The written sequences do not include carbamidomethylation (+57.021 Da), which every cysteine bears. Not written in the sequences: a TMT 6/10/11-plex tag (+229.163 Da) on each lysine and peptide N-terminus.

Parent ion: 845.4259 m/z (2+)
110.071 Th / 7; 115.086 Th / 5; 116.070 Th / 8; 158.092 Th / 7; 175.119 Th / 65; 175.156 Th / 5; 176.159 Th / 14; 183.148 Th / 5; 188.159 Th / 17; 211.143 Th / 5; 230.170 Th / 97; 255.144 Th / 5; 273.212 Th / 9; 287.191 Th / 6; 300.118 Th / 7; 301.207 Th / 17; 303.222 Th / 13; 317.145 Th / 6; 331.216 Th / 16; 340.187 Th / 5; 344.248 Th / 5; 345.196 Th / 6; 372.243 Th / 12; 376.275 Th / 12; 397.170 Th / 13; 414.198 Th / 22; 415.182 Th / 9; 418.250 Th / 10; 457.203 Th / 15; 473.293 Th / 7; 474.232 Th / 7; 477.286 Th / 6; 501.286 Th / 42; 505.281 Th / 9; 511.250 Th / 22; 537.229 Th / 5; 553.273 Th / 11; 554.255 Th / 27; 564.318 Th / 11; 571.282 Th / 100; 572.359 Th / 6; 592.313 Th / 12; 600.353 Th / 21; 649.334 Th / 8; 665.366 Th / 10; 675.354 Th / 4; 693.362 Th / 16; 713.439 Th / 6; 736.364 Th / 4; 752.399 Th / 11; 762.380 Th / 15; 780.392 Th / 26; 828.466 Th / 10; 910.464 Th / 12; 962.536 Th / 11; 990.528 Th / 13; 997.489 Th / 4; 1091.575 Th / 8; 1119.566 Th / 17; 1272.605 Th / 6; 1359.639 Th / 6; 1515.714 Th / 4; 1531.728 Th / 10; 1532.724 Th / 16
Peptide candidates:
1) TSSSTSPLEPPSDR, 99%
Monoisotopic mass: 1688.8420 Da; Error: -2.8 ppm; Matched intensity: 65%; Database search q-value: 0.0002; Neutral mass: 1688.837 Da
Interpreted peaks:
110.071 Th / 7 ?; 115.086 Th / 5 ?; 116.070 Th / 8 ?; 158.092 Th / 7 y1-NH3; 175.119 Th / 65 y1; 175.156 Th / 5 ?; 176.159 Th / 14 ?; 183.148 Th / 5 internal PL-CO; 188.159 Th / 17 ?; 211.143 Th / 5 internal PL; 230.170 Th / 97 cleaved tag; 255.144 Th / 5 ?; 273.212 Th / 9 ?; 287.191 Th / 6 ?; 300.118 Th / 7 internal PSD; 301.207 Th / 17 ?; 303.222 Th / 13 a1; 317.145 Th / 6 ?; 331.216 Th / 16 b1; 340.187 Th / 5 internal PLE; 344.248 Th / 5 ?; 345.196 Th / 6 ?; 372.243 Th / 12 ?; 376.275 Th / 12 ?; 397.170 Th / 13 internal PPSD; 414.198 Th / 22 ?; 415.182 Th / 9 ?; 418.250 Th / 10 b2; 457.203 Th / 15 y4-NH3; 473.293 Th / 7 ?; 474.232 Th / 7 y4; 477.286 Th / 6 a3; 501.286 Th / 42 ?; 505.281 Th / 9 b3; 511.250 Th / 22 ?; 537.229 Th / 5 ?; 553.273 Th / 11 y5-H2O; 554.255 Th / 27 y5-NH3; 564.318 Th / 11 a4; 571.282 Th / 100 y5; 572.359 Th / 6 ?; 592.313 Th / 12 b4; 600.353 Th / 21 ?; 649.334 Th / 8 ?; 665.366 Th / 10 a5; 675.354 Th / 4 b5-H2O; 693.362 Th / 16 b5; 713.439 Th / 6 ?; 736.364 Th / 4 ?; 752.399 Th / 11 a6; 762.380 Th / 15 b6-H2O; 780.392 Th / 26 b6; 828.466 Th / 10 ?; 910.464 Th / 12 y8; 962.536 Th / 11 a8; 990.528 Th / 13 b8; 997.489 Th / 4 y9; 1091.575 Th / 8 a9; 1119.566 Th / 17 b9; 1272.605 Th / 6 y12; 1359.639 Th / 6 y13; 1515.714 Th / 4 ?; 1531.728 Th / 10 ?; 1532.724 Th / 16 ?

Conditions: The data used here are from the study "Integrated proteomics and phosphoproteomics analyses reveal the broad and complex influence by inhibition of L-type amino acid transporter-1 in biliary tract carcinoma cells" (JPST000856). Organism: Homo sapiens. Sample details: strain: KKU-213; material: biliary tract cancer cells; extract: whole proteome. For digestion, trypsin was used. Source instrument: Q Exactive.